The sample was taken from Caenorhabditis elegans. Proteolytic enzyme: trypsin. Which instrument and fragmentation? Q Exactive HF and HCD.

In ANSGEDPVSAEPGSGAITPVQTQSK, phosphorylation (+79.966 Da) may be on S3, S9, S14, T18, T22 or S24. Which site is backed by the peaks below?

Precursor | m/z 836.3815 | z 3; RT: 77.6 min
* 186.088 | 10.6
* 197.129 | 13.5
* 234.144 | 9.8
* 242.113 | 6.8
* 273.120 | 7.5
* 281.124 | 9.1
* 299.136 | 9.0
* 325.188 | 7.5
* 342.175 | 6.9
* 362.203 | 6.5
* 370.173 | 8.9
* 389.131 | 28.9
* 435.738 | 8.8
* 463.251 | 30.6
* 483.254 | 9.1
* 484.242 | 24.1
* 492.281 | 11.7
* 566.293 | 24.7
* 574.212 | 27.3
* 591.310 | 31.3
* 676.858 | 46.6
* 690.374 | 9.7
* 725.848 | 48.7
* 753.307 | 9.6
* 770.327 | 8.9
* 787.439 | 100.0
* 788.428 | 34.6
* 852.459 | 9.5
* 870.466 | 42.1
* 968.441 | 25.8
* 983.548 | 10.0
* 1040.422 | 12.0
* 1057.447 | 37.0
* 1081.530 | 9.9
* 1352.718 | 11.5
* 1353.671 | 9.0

The site is T18: ANSGEDPVSAEPGSGAIT[+79.9663]PVQTQSK. With the modification on T18 there is a fit to y8 at 968.441 and y9 at 1081.530; with it on S14 there is not. y4 at 463.251, y5 at 591.310 and y7 at 787.439 can be matched with the modification on T18, but not with it on T22. T18 fits y4 at 463.251, y5 at 591.310 and y7 at 787.439; the alternative, S24, fails to.

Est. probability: 99%
Identified fragments: 787.439 y7 | 725.848 y14++ | 676.858 y14-H3PO4++ | 870.466 y8-H3PO4 | 1057.447 b11 | 591.310 y5 | 463.251 y4 | 389.131 internal SGED | 574.212 b6 | 968.441 y8 | 484.242 internal PVSAE | 197.129 internal PV | 1040.422 b11-NH3 | 492.281 y9-H3PO4++ | 1352.718 y14-H3PO4 | 186.088 b2 | 983.548 y9-H3PO4 | 1081.530 y9 | 234.144 y2 | 690.374 y6 | 753.307 b8-NH3 | 483.254 internal PGSGAI | 299.136 internal PGSG | 770.327 b8 | 370.173 internal PGSGA | 435.738 y8-H3PO4++ | 273.120 b3 | 325.188 internal PVQ | 242.113 internal PGS | 362.203 y3